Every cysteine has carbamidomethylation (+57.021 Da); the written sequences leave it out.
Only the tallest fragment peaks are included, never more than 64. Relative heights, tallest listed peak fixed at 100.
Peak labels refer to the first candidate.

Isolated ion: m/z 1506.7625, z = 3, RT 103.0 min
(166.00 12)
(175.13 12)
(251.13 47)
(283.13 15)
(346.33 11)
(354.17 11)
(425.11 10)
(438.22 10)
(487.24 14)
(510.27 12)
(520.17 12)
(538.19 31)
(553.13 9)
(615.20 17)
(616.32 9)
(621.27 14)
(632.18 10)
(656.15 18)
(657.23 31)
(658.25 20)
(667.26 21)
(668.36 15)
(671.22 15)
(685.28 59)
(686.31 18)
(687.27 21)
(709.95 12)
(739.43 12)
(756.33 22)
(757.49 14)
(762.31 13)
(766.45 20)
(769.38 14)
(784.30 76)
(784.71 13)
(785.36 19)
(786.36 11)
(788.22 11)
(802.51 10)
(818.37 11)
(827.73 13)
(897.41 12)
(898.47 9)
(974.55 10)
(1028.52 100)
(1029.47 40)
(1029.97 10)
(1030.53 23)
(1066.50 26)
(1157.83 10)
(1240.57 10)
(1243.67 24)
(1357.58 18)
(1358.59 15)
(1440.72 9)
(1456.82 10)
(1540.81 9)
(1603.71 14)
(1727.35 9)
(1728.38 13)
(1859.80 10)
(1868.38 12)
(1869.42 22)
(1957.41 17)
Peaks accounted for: 175.13 y1+, 251.13 b2+, 510.27 a5+, 520.17 b5-H2O+, 538.19 b5+, 657.23 a6+, 658.25 y5+, 667.26 b6-H2O+, 685.28 b6+, 686.31 b6+ 13C, 756.33 a7+, 784.30 b7+, 802.51 y13++, 818.37 y6+, 1028.52 y8+, 1029.47 y8+ 13C, 1066.50 b10+, 1240.57 y20++, 1243.67 y10+, 1357.58 y11+, 1358.59 y11+ 13C, 1456.82 y12+, 1603.71 y13+, 1727.35 y28++, 1868.38 y31++
Peptide matches:
#1 LHTDAFVPGQPFELQFLVLENEYQVFVNSKPICQFAHR	strong, 90%
Molecular formula: C210H309N53O57S | Monoisotopic mass: 4517.2631 Da | Backbone bonds with an ion: 14 of 37 | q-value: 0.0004 | Measured neutral mass: 4517.266 Da | Order taken from the database: L1-H2, T3-A5, P8-Q10, P11-V18, L19-V25, S29-K30, P31-I32, Q34-H37

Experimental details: Peptides were generated by digestion with trypsin. MS/MS fragmentation: HCD. Fragment m/z values are accurate only to about 0.5.